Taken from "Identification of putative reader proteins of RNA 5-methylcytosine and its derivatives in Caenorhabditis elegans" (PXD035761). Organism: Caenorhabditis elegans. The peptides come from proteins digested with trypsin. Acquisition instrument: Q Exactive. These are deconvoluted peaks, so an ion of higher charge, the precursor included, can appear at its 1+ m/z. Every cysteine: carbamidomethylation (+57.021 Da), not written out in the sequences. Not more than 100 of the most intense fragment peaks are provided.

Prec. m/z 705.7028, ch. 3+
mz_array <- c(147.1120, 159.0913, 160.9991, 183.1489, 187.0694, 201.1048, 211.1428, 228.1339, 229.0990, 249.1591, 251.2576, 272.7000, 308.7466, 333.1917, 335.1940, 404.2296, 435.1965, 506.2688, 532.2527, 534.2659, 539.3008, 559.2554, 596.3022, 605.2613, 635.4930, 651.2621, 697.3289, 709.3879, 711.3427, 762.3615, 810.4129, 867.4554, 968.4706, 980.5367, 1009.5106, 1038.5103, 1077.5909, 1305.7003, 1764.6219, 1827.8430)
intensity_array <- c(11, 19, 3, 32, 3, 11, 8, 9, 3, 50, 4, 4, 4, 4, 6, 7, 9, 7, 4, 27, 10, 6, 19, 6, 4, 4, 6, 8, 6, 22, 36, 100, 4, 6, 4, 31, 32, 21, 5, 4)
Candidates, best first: {"YIPEHAVPMPISALFNSTK": "99%"}
Modifications: none; Molecular formula: C98H151N23O27S; Cleavages seen: 9 of 18; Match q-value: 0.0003; Protein's organism: Caenorhabditis elegans; Precursor neutral mass: 2114.087 Da
Fragment assignments:
y1 147.11
internal IP-CO 183.15
internal PM-CO 201.10
internal IP 211.14
internal PM 229.10
a2 249.16
y3 335.19
internal PEHA 435.20
internal PEHAV 534.27
y10++ 539.30
y5 596.30
y6 709.39
b6 711.34
b7 810.41
y8 867.46
y9 980.54
b9 1038.51
y10 1077.59
y12 1305.70